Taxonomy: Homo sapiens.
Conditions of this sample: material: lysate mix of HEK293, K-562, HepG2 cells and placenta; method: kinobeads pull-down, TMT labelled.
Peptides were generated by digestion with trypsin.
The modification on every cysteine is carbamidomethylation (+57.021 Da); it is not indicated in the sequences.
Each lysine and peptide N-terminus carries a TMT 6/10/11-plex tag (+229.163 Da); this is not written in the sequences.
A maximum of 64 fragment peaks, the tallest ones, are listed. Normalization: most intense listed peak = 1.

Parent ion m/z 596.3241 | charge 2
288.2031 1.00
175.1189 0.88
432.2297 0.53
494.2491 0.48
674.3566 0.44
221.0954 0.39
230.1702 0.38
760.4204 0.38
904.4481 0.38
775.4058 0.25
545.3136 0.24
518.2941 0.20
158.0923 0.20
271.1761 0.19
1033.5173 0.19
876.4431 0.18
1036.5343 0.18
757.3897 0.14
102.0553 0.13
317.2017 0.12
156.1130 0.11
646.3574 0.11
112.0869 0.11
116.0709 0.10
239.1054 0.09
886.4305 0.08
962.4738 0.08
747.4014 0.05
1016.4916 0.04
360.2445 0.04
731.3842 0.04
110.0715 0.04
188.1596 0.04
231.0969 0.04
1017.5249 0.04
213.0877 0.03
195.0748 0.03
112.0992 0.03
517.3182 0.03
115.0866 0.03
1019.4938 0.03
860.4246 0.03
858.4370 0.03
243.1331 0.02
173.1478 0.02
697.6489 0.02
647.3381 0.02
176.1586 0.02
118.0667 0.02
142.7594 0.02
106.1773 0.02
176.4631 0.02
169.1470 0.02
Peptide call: SDLETELR
Confidence: near certain
Other possibilities: none
Modifications: only the fixed ones | Molecular formula: C47[13C]4H87N12[15N]O19 | Theoretical neutral mass: 1190.6346 Da | Share of listed intensity explained: 71% | From protein: TANK-binding kinase 1-binding protein 1 (TBKBP1, A7MCY6) | Observed mass: 1190.634 Da | Order not fixed by the main ion series: none
Marked peaks: 102.0553 Imm-E | 112.0869 Imm-R-NH3 | 158.0923 y1-NH3 | 175.1189 y1 | 213.0877 int(ET-H2O) | 230.1702 intact tag | 231.0969 int(ET) | 243.1331 int(LE) | 271.1761 y2-NH3 | 288.2031 y2 | 317.2017 b1 | 432.2297 b2 | 517.3182 a3 | 518.2941 y4 | 545.3136 b3 | 646.3574 a4 | 647.3381 y5 | 674.3566 b4 | 757.3897 b5-H2O | 760.4204 y6 | 775.4058 b5 | 886.4305 b6-H2O | 904.4481 b6 | 1017.5249 b7